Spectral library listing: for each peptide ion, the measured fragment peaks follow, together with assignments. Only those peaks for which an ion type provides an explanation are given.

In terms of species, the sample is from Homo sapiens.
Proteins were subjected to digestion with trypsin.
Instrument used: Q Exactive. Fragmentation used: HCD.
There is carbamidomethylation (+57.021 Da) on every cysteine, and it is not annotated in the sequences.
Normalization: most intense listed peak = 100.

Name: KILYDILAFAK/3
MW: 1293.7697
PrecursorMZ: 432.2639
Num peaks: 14
120.081 100 immonium F
129.102 33 y1-H2O
130.086 16 y1-NH3
136.076 11 immonium Y
147.113 31 y1
183.113 20 y3++
200.140 12 y2-H2O
201.123 41 y2-NH3
218.149 11 y2
242.187 3 b2
355.269 4 b3
365.219 4 y3
436.254 4 y4
549.342 8 y5
P(correct): 0.99

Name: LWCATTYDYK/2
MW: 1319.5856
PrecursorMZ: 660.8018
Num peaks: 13
129.102 100 y1-H2O
130.086 24 y1-NH3
133.043 27 immonium C(cam)
136.076 53 immonium Y
147.113 56 y1
159.092 75 immonium W
272.176 37 a2
300.171 17 b2
310.176 33 y2
588.269 12 y4
790.361 12 y6
861.398 12 y7
1021.430 22 y8
P(correct): 0.99